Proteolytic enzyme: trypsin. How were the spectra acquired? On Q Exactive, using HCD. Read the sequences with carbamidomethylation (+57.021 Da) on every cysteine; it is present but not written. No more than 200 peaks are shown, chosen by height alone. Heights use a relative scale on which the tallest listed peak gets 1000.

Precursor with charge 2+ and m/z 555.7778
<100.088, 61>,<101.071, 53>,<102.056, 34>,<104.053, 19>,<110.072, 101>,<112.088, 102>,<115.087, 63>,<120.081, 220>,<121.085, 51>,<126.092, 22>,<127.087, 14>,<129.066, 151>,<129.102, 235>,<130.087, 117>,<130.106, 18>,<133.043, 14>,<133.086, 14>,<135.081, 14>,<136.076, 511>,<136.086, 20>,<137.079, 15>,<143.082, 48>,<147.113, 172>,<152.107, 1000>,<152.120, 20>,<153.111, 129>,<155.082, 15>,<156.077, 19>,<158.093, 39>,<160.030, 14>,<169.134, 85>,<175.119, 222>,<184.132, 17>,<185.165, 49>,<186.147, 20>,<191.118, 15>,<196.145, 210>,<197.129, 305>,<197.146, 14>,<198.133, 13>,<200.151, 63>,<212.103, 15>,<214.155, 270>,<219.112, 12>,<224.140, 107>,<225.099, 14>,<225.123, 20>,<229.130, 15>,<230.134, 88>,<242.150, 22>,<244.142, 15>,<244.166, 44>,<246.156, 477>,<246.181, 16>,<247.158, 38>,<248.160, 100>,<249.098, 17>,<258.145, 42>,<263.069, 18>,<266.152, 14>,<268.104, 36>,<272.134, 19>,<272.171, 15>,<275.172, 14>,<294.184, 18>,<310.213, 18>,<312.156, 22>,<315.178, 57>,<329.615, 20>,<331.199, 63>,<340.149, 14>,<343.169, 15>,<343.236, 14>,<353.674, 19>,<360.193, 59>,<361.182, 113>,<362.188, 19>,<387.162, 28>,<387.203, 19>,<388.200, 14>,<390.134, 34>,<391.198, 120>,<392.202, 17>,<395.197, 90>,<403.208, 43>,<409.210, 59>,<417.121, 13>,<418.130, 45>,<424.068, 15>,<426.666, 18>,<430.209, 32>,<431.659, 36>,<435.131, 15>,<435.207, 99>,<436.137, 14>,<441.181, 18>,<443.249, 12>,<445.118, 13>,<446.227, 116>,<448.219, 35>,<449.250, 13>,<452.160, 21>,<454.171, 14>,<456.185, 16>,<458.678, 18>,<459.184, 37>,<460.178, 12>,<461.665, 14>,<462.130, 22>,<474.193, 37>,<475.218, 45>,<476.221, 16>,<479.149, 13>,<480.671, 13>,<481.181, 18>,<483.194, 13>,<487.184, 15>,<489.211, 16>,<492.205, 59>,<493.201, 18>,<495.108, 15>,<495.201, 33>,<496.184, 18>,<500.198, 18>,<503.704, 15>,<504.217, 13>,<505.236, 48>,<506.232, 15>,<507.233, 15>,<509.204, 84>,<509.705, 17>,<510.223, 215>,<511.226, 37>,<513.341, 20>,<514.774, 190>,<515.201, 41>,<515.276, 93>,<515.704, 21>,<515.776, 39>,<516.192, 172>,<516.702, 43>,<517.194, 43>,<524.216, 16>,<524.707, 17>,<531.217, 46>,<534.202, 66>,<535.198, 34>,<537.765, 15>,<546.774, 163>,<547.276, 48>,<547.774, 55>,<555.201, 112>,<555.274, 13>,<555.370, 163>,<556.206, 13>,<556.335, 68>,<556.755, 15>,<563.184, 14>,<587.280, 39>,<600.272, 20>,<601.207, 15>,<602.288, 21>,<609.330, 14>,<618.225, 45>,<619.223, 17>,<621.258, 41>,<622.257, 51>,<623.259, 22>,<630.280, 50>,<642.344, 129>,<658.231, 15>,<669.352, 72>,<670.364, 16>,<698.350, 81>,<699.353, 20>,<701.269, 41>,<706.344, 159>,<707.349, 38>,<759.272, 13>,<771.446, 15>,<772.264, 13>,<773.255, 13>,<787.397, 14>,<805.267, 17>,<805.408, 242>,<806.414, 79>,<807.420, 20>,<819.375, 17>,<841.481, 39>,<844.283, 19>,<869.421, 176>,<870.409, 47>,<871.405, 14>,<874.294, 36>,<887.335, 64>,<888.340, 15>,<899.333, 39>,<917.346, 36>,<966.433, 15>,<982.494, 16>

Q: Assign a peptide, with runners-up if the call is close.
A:
#1 QIYK[Crotonyl]DM[Oxidation]TK (99%)

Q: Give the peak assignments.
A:
* 136.076 = Y immonium
* 214.155 = a2
* 805.408 = y6-64
* 129.102 = y1-18
* 510.223 = y4
* 147.113 = y1
* 546.774 = precursor-18(2+)
* 706.344 = y5
* 642.344 = y5-64
* 130.087 = y1-17
* 446.227 = y4-64
* 224.140 = b2-18
* 248.160 = y2
* 435.207 = y6(2+)
* 395.197 = y3
* 698.350 = b5-18
* 806.414 = y6-64 13C
* 331.199 = y3-64
* 547.774 = precursor-18(2+) 13C2
* 101.071 = a1
* 622.257 = int YK[Crotonyl]DM[Oxidation]
* 547.276 = precursor-18(2+) 13C
* 475.218 = int YK[Crotonyl]D
* 403.208 = y6-64(2+)
* 707.349 = y5 13C
* 511.226 = y4 13C
* 242.150 = b2
* 623.259 = int YK[Crotonyl]DM[Oxidation] 13C
* 699.353 = b5-18 13C
* 225.123 = b2-17
* 807.420 = y6-64 13C2
* 387.203 = b3-18
* 353.674 = y5(2+)
* 104.053 = M immonium
* 493.201 = y4-17
* 130.106 = y1-18 13C
* 476.221 = int YK[Crotonyl]D 13C
* 982.494 = y7
* 137.079 = Y immonium 13C

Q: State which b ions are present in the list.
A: b2.

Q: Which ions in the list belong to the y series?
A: y1, y2, y3, y4, y5, y6 and y7.

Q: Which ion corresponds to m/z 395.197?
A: The peak at m/z 395.197 is assigned to y3, which represents the last 3 residues (MTK), charge 1+.